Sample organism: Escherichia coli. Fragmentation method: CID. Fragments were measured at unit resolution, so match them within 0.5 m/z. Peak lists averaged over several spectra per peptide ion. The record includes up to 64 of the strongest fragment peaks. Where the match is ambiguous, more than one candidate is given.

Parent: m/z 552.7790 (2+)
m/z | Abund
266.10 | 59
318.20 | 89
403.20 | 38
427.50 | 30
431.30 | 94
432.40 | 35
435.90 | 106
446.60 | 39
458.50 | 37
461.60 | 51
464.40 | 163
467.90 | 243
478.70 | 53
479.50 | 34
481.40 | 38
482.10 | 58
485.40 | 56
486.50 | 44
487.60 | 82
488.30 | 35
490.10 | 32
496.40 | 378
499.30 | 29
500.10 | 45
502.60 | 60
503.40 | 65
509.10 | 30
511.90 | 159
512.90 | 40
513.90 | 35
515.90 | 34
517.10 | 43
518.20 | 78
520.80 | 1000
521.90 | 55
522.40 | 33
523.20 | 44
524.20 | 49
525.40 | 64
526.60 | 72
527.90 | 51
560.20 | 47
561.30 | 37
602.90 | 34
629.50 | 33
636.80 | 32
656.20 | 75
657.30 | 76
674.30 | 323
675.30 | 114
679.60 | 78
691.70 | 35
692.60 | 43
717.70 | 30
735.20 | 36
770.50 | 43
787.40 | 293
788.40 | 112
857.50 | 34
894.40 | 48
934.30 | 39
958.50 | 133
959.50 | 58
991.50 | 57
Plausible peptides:
1. LGM(ox)INEFHK - 99%
Mods: oxidation on M3; Chemical formula: C49H77N13O14S; Calculated mass: 1103.5434 Da; Bond coverage: 5 of 8; Source protein: [Ribosomal protein uS5]-alanine N-acetyltransferase (rimJ, P0A948); Protein positions: 63-71; Species: Escherichia coli; Residues the ladder does not order: N5-H8
Annotated peaks:
674.30  y_5
787.40  y_6
467.90  y_7++
991.50  y_8
496.40  y_8++
318.20  b_3
958.50  b_8
770.50  y_6-NH3
431.30  y_3 or b_4
675.30  y_5 iso1
788.40  y_6 iso1
959.50  b_8 iso1